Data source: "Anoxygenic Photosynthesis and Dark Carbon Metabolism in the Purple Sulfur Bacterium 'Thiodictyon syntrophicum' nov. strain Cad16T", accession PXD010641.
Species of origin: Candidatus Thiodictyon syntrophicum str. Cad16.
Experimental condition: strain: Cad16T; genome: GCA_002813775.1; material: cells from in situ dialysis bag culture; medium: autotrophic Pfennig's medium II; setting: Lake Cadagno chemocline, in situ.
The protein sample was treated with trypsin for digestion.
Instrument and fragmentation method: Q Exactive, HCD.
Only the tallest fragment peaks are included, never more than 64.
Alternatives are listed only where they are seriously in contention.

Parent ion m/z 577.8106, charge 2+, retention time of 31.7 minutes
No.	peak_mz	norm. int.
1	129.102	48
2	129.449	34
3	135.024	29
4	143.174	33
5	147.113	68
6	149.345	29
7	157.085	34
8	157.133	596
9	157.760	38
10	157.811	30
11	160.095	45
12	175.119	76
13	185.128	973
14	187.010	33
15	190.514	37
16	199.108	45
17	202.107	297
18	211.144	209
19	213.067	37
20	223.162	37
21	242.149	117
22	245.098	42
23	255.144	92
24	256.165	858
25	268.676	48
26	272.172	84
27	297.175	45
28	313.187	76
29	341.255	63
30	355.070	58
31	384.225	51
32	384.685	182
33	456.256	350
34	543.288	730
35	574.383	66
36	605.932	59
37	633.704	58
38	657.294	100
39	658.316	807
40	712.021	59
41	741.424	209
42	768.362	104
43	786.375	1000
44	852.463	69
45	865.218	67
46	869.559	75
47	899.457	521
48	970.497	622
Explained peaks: y7 (786.38); b2 (185.13); b3 (256.17); y6 (658.32); y5 (543.29); y9 (970.50); a2 (157.13); y8 (899.46); y4 (456.26); y7-H2O(2+) (384.69); internal-LQ (242.15); y7-H2O (768.36); y2-NH3 (255.14); y2 (272.17); y1 (175.12); internal-ALQ (313.19); internal-AALQ (384.23)
Ranking:
  LAALQDSPSPR [very strong, 99%]
Theoretical neutral mass: 1153.6091 Da | Precursor mass error: -2.2 ppm | From protein: Nicotinate-nucleotide--dimethylbenzimidazole phosphoribosyltransferase (cobT, A0A2K8U8N6) | Protein positions: 47-57 | Taxon: Candidatus Thiodictyon